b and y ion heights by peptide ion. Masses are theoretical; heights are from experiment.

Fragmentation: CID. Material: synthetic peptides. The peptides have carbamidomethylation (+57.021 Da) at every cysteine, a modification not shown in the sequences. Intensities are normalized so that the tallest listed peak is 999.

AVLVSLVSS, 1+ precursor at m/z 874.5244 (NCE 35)
383.265	20	b4
470.297	50	b5
492.266	30	y5
583.381	370	b6
591.335	30	y6
682.450	999	b7
704.419	30	y7
769.482	490	b8
803.487	20	y8

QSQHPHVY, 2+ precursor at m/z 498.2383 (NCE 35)
182.081	285	y1
281.150	285	y2
407.701	856	b7^2
481.215	999	b4
515.261	714	y4

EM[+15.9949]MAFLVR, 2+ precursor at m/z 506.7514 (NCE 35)
175.119	190	y1
274.187	340	y2
277.085	40	b2
368.712	50	y6^2
387.271	999	y3
442.230	20	y7^2
479.163	20	b4
534.340	659	y4
605.377	190	y5
626.231	10	b5
736.417	240	y6
739.315	10	b6
838.384	30	b7

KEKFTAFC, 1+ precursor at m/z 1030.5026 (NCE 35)
326.117	10	y2
386.240	40	b3
498.202	20	y4
533.308	50	b4
634.356	90	b5
645.270	30	y5
705.393	340	b6
773.365	220	y6
852.461	999	b7
902.408	130	y7

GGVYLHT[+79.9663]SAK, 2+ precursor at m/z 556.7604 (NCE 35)
214.119	140	b3
218.150	50	y2
305.182	160	y3
312.131	20	y5^2
314.166	20	b6^2
368.673	20	y6^2
377.182	170	b4
448.189	60	b8^2
450.205	999	y7^2
483.708	100	b9^2
486.196	180	y4
490.266	370	b5
499.739	490	y8^2
528.250	350	y9^2
623.255	460	y5
627.325	300	b6
736.339	340	y6
808.339	50	b7
895.371	50	b8
899.402	240	y7
966.408	120	b9

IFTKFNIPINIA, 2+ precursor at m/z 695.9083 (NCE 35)
317.182	20	y3
527.319	839	y5
594.842	150	b10^2
637.371	100	b5
640.403	40	y6
651.384	519	b11^2
751.414	90	b6
864.498	999	b7
901.514	20	y8
1074.635	70	b9
1130.657	30	y10
1188.678	50	b10

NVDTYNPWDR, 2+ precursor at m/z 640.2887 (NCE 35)
214.119	122	b2
290.146	24	y2
329.146	49	b3
430.193	122	b4
476.225	24	y3
533.733	37	y8^2
573.278	475	y4
583.267	61	y9^2
593.257	146	b5
687.321	414	y5
707.299	231	b6
804.352	24	b7
850.384	268	y6
951.432	207	y7
990.432	12	b8
1066.459	999	y8
1105.458	49	b9

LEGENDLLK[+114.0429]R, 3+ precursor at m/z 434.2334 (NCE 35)
175.119	30	y1
243.134	110	b2
265.674	40	y3^2
322.216	70	y4^2
417.257	190	y2
501.272	20	y7^2
530.341	999	y3
594.304	140	y9^2
643.425	30	y4
658.268	180	b6
771.352	60	b7
884.436	10	b8